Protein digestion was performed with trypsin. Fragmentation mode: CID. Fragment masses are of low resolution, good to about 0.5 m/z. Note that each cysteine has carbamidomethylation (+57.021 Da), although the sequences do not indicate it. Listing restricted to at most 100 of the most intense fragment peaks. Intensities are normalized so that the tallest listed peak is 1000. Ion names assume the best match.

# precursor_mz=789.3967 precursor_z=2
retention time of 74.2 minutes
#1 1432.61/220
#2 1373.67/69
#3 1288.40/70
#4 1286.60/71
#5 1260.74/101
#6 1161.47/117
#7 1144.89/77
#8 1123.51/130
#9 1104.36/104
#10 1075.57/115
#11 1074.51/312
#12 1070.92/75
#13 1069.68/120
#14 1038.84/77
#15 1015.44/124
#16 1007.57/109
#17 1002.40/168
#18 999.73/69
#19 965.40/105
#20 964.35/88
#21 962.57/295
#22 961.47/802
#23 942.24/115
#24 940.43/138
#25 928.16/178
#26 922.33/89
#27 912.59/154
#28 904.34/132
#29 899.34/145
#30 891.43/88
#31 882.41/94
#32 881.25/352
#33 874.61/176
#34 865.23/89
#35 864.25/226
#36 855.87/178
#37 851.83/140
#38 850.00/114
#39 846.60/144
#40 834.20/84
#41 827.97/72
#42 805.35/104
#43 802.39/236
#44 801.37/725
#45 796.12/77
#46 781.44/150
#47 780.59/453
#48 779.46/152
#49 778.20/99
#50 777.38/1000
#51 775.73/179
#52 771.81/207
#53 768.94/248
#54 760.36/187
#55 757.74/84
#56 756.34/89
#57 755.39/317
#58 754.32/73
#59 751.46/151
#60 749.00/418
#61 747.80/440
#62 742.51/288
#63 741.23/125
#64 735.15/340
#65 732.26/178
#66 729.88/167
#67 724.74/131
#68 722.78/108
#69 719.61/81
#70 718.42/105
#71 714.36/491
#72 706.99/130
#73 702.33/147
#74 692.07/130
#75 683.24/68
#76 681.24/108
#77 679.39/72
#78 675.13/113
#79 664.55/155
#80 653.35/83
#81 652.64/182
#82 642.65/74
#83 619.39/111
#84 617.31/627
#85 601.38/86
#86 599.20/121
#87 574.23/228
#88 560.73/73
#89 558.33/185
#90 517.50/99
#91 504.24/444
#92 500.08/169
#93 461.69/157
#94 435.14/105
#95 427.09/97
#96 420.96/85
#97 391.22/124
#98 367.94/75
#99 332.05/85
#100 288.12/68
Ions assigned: {"b(5)": 504.24, "b(6)-H2O": 599.20, "y(5) or b(6)": 617.31, "y(6)": 714.36, "b(7)": 777.38, "b(7) isotope": 778.20, "prec-H2O++": 780.59, "y(7)": 801.37, "y(7) isotope": 802.39, "y(8)": 961.47, "y(8) isotope": 962.57, "y(9)": 1074.51, "y(9) isotope": 1075.57, "y(12)": 1373.67}
Proposed peptides:
1. GFIDALCSPDELIK 0.99
Molecular formula: C70H112N16O23S | Explained intensity: 33% | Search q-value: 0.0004 | Order taken from the database: G1-F2, I3-A5, P9-K14